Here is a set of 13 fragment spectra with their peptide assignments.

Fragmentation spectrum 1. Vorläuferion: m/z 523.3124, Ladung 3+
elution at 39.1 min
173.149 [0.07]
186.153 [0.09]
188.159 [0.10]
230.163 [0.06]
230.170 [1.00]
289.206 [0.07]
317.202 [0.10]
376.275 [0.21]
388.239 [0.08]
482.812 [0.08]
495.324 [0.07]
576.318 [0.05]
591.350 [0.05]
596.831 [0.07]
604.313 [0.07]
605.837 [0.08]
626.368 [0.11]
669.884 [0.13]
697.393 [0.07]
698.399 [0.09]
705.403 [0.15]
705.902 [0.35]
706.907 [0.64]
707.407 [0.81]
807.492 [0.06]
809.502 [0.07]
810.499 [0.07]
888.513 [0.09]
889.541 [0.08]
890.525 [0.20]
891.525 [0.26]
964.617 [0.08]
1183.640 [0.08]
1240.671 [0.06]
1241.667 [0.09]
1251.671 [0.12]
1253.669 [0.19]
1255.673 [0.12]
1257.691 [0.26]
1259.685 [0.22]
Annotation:
376.28	y1
964.62	y5
482.81	y5++
626.37	y8++
317.20	b1
388.24	b2
604.31	b4
596.83	b8++
289.21	a1
576.32	a4
230.17	tag ion
Candidate: (+229.16)-SASEGSSK(+229.16)K(+229.16) 90%
Elemental formula: C58[13C]12H121N14[15N]3O22
Theoretical neutral mass: 1566.9186 Da
Explained intensity: 29%
Bond coverage: 4 of 8
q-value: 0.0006

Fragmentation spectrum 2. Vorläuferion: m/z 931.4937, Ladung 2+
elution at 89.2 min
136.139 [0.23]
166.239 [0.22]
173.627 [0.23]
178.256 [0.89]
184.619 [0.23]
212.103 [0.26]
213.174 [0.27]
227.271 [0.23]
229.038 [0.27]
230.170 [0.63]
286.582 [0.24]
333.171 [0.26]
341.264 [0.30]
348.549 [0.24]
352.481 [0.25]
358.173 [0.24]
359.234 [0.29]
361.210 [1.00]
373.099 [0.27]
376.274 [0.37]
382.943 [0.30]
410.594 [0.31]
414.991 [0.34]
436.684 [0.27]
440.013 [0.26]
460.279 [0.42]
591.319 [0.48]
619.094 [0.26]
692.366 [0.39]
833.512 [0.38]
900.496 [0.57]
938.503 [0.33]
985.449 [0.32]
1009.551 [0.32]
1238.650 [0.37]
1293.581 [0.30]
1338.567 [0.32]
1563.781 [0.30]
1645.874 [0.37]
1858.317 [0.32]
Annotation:
376.27	y1
361.21	b1
460.28	b2
591.32	b3
692.37	b4
938.50	b6
230.17	tag ion
Candidate: (+229.16)-MVMTVFAC(+57.02)LM(+15.99)GK(+229.16) 99%
Elemental formula: C76[13C]8H142N16[15N]2O20S4
Theoretical neutral mass: 1860.9740 Da
Explained intensity: 26%
Bond coverage: 6 of 11
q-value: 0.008

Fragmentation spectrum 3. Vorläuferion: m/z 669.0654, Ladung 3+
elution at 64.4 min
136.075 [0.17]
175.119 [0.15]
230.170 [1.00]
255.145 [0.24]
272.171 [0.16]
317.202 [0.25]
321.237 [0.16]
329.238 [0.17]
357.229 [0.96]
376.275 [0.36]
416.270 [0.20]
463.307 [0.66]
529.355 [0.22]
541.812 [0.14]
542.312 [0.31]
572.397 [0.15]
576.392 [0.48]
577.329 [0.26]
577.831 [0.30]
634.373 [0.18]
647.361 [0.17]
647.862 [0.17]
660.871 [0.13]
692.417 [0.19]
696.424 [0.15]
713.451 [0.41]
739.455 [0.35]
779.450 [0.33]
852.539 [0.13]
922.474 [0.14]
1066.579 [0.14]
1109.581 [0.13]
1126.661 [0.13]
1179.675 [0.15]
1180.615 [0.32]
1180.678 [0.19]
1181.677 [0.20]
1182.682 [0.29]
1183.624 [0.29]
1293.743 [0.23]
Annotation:
376.28	y1
463.31	y2
576.39	y3
739.46	y4
852.54	y5
329.24	b1
713.45	b4
357.23	b4++
541.81	b8++
577.33	b9++
696.42	b4-NH3
136.08	Imm-Y
230.17	tag ion
577.83	b9++ iso1
Candidate: (+229.16)-VRLDPQSGALYISK(+229.16) 99%
Elemental formula: C85[13C]8H155N21[15N]2O25
Theoretical neutral mass: 2004.1774 Da
Explained intensity: 51%
Bond coverage: 8 of 13
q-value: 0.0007

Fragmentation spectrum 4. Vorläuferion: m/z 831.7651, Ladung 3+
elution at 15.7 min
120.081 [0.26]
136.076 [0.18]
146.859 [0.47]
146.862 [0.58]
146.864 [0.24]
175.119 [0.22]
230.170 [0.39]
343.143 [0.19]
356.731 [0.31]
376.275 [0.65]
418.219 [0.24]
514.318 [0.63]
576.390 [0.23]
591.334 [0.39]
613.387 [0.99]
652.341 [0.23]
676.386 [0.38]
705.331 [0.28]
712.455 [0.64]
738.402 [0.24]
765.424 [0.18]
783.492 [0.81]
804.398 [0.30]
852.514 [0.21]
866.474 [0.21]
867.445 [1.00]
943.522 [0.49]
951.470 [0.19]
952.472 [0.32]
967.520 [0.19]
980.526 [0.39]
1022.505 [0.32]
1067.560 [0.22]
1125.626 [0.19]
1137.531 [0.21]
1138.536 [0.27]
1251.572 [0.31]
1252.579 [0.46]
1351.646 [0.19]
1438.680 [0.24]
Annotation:
175.12	y1
418.22	y3
705.33	y6
804.40	y7
951.47	y8
1022.51	y9
1137.53	y10
1251.57	y11
514.32	b3
613.39	b4
712.46	b5
783.49	b6
943.52	b7
1125.63	b9-H2O
120.08	Imm-F
230.17	tag ion
1138.54	y10 iso1
1252.58	y11 iso1
Candidate: (+229.16)-GVQVVAC(+57.02)LSVNDAFVTGEWGR 99%
Elemental formula: C107[13C]4H174N29[15N]O33S
Theoretical neutral mass: 2492.2685 Da
Explained intensity: 50%
Bond coverage: 13 of 20
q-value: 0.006

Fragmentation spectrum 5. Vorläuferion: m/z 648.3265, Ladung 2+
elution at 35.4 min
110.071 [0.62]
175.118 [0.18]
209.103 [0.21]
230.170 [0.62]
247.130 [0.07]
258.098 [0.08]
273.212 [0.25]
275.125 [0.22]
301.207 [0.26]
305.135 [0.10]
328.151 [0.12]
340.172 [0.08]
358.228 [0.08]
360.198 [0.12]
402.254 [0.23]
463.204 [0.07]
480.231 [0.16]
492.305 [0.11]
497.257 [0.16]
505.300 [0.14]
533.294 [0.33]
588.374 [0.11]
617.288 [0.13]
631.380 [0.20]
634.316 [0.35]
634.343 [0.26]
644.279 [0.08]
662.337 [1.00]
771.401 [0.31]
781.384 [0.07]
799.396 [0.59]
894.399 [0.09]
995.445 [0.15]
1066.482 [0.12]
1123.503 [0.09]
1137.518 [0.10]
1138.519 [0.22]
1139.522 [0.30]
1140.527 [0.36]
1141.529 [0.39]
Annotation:
175.12	y1
360.20	y3
497.26	y4
634.32	y5
894.40	y7
995.45	y8
301.21	b1
402.25	b2
533.29	b3
662.34	b4
799.40	b5
480.23	y4-NH3
617.29	y5-NH3
781.38	b5-H2O
273.21	a1
505.30	a3
634.34	a4
771.40	a5
209.10	int. HA
247.13	int. HH-CO
275.13	int. HH
110.07	Imm-H
230.17	tag ion
Candidate: (+229.16)-ATMEHHANR 99%
Elemental formula: C50[13C]4H87N18[15N]O16S
Theoretical neutral mass: 1294.6403 Da
Explained intensity: 71%
Bond coverage: 7 of 8
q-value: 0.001

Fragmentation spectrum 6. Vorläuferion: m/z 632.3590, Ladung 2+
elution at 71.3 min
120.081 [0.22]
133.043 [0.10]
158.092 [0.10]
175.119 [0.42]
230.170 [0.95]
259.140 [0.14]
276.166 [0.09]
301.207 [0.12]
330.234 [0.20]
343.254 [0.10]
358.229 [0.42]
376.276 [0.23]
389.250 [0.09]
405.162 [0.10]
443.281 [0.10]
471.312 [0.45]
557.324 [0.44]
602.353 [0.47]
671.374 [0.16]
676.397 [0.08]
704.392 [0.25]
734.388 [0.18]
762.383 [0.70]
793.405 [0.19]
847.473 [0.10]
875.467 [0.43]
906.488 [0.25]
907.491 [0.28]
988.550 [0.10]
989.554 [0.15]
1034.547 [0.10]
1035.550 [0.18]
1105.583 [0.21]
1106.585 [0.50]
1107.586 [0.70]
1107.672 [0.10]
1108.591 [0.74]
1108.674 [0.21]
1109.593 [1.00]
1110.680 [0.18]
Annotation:
175.12	y1
276.17	y2
389.25	y3
793.41	y6
906.49	y7
358.23	b1
471.31	b2
602.35	b3
762.38	b4
875.47	b5
988.55	b6
158.09	y1-NH3
259.14	y2-NH3
330.23	a1
734.39	a4
847.47	a5
405.16	int. LMC(+57.02)
133.04	Imm-C(cam)
230.17	tag ion
907.49	y7 iso1
Candidate: (+229.16)-QLMC(+57.02)LLTR 99%
Elemental formula: C51[13C]4H99N14[15N]O14S2
Theoretical neutral mass: 1262.7042 Da
Explained intensity: 50%
Bond coverage: 7 of 7
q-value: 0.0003

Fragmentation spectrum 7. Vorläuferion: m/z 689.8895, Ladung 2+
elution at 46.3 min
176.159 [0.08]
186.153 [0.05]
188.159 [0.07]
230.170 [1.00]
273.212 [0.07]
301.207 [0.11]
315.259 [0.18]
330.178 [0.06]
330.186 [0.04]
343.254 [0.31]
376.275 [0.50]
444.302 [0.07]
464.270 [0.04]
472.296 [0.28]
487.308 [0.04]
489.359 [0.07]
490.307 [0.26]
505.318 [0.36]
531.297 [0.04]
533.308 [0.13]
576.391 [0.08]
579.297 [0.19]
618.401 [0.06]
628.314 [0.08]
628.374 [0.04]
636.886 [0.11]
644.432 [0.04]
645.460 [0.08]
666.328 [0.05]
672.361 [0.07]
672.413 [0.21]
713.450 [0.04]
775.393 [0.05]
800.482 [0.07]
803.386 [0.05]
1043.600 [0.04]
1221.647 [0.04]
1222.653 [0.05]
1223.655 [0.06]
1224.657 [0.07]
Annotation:
376.28	y1
489.36	y2
576.39	y3
713.45	y4
800.48	y5
301.21	b1
464.27	b2
579.30	b3
666.33	b4
803.39	b5
273.21	a1
775.39	a5
230.17	tag ion
Candidate: (+229.16)-AYDSHSLK(+229.16) 99%
Elemental formula: C56[13C]8H101N13[15N]2O18
Theoretical neutral mass: 1377.7658 Da
Explained intensity: 44%
Bond coverage: 7 of 7
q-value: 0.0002

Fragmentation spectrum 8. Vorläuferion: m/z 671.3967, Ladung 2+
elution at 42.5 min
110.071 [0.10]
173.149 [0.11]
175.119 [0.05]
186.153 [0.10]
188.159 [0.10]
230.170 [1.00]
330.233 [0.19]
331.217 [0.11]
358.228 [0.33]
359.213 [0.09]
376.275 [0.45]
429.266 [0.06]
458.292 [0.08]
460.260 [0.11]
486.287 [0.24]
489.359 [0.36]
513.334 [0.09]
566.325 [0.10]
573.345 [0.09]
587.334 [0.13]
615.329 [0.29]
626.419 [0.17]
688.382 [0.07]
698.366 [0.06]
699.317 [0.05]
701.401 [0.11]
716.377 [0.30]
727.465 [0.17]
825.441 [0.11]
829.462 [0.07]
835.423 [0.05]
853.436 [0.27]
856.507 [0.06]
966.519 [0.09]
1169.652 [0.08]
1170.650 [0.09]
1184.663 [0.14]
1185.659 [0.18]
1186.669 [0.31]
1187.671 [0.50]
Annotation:
376.28	y1
489.36	y2
626.42	y3
727.47	y4
856.51	y5
358.23	b1
486.29	b2
615.33	b3
716.38	b4
853.44	b5
966.52	b6
698.37	b4-H2O
835.42	b5-H2O
330.23	a1
458.29	a2
587.33	a3
688.38	a4
825.44	a5
110.07	Imm-H
230.17	tag ion
Candidate: (+229.16)-QQETHLK(+229.16) 99%
Elemental formula: C53[13C]8H102N14[15N]2O17
Theoretical neutral mass: 1340.7818 Da
Explained intensity: 64%
Bond coverage: 6 of 6
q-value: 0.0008

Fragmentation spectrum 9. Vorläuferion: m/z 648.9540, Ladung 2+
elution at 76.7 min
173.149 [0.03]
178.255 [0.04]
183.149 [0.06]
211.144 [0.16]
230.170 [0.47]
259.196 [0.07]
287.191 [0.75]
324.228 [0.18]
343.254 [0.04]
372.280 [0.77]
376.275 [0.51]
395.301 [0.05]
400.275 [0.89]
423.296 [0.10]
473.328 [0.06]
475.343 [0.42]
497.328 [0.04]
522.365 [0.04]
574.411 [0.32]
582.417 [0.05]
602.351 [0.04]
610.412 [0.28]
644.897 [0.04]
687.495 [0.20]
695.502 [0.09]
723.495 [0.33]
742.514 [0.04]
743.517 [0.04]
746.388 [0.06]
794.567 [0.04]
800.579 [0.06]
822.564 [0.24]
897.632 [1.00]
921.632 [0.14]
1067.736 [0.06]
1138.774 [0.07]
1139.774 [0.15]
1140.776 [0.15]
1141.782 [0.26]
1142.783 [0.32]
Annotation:
376.28	y1
475.34	y2
574.41	y3
687.50	y4
800.58	y5
897.63	y6
287.19	b1
400.28	b2
497.33	b3
610.41	b4
723.50	b5
822.56	b6
921.63	b7
259.20	a1
372.28	a2
582.42	a4
695.50	a5
794.57	a6
183.15	int. IP-CO
211.14	int. IP
324.23	int. IPL
423.30	int. PLLV
522.37	int. PLLVV
230.17	tag ion
Candidate: (+229.16)-GIPLLVVK(+229.16) 99%
Elemental formula: C57[13C]8H115N11[15N]2O13
Theoretical neutral mass: 1295.8946 Da
Explained intensity: 83%
Bond coverage: 7 of 7
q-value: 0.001

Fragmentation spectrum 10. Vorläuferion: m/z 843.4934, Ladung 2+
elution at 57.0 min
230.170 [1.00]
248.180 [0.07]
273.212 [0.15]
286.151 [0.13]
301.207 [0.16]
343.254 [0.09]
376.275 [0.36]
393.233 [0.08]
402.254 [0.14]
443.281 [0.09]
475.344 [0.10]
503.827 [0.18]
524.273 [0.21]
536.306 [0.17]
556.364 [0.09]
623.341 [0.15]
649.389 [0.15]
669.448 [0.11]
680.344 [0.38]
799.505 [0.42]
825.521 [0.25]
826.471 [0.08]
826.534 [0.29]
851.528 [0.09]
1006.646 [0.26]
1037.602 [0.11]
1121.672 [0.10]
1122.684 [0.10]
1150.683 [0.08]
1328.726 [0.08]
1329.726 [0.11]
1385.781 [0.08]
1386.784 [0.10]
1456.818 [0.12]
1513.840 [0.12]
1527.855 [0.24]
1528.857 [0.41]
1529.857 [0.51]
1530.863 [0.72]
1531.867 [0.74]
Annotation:
376.28	y1
536.31	y2
649.39	y3
1006.65	y4
503.83	y4++
1121.67	y5
1385.78	y7
301.21	b1
402.25	b2
680.34	b4
1037.60	b5
1150.68	b6
273.21	a1
1122.68	a6
230.17	tag ion
1386.78	y7 iso1
Candidate: (+229.16)-ATYDK(+229.16)LC(+57.02)K(+229.16) 99%
Elemental formula: C67[13C]12H131N14[15N]3O20S
Theoretical neutral mass: 1684.9791 Da
Explained intensity: 40%
Bond coverage: 7 of 7
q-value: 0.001

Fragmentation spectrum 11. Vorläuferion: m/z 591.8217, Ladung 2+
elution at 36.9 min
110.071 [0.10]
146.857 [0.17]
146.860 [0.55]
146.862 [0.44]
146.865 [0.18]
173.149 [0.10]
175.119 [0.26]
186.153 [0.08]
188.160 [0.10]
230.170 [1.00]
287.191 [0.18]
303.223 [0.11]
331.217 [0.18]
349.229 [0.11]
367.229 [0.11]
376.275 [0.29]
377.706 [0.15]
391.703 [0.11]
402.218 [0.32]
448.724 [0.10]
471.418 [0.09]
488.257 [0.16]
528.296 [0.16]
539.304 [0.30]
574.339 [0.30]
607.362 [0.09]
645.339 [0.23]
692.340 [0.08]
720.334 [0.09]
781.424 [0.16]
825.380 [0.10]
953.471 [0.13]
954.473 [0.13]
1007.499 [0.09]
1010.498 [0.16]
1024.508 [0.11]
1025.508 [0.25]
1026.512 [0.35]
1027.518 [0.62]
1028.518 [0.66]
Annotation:
376.28	y1
607.36	y4
781.42	y6
448.72	y7++
287.19	b1
402.22	b2
720.33	b6
692.34	a6
230.17	tag ion
Candidate: (+229.16)-GDSSGSSK(+229.16) 90%
Elemental formula: C42[13C]8H85N11[15N]2O19
Theoretical neutral mass: 1181.6294 Da
Explained intensity: 26%
Bond coverage: 5 of 7
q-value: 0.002

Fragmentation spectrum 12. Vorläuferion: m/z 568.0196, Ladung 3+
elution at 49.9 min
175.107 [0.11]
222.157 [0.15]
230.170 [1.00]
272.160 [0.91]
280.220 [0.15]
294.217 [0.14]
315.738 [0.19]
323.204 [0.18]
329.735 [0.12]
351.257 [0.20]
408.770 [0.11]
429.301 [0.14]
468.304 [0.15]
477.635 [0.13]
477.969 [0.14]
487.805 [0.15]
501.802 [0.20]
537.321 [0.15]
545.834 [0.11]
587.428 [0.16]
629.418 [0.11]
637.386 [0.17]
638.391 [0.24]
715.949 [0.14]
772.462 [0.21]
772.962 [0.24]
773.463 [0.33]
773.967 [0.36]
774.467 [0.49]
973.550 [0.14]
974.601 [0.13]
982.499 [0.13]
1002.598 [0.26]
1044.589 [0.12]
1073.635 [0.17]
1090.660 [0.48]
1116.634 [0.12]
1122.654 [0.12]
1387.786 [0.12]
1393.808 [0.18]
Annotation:
973.55	y8
1044.59	y9
587.43	b1
294.22	b1++
329.74	b2++
230.17	tag ion
Candidate: (+229.16)-K(+229.16)AADTVILWAR 90%
Elemental formula: C73[13C]8H134N18[15N]2O19
Theoretical neutral mass: 1701.0343 Da
Explained intensity: 19%
Bond coverage: 3 of 10
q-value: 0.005

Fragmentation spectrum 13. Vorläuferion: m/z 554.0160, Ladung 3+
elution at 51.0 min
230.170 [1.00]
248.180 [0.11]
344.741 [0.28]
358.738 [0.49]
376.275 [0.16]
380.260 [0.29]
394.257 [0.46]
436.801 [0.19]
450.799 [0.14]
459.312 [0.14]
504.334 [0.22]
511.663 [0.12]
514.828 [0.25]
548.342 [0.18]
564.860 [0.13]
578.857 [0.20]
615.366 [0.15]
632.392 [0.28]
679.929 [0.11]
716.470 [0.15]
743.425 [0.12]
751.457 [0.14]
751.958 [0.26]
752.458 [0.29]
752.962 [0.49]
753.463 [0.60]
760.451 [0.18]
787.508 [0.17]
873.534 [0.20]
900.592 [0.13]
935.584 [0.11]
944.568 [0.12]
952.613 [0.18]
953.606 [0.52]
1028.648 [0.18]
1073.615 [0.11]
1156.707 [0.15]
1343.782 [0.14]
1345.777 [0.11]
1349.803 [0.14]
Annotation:
504.33	y2
632.39	y3
760.45	y4
873.53	y5
944.57	y6
1073.62	y7
716.47	b2
358.74	b2++
787.51	b3
394.26	b3++
900.59	b4
450.80	b4++
1028.65	b5
514.83	b5++
1156.71	b6
578.86	b6++
615.37	y3-NH3
743.43	y4-NH3
548.34	parent-NH3+++
230.17	tag ion
Candidate: (+229.16)-K(+229.16)EALQQK(+229.16)Q 99%
Elemental formula: C65[13C]12H133N16[15N]3O20
Theoretical neutral mass: 1659.0288 Da
Explained intensity: 52%
Bond coverage: 6 of 7
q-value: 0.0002

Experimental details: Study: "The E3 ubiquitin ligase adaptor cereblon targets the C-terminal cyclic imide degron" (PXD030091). Species listed for the study: Homo sapiens and Bos taurus. Sample details: strain: MM.1S; material: cells. The peptides result from digestion with trypsin. The peptide ions were fragmented by HCD; the mass spectrometer was Orbitrap Fusion Lumos.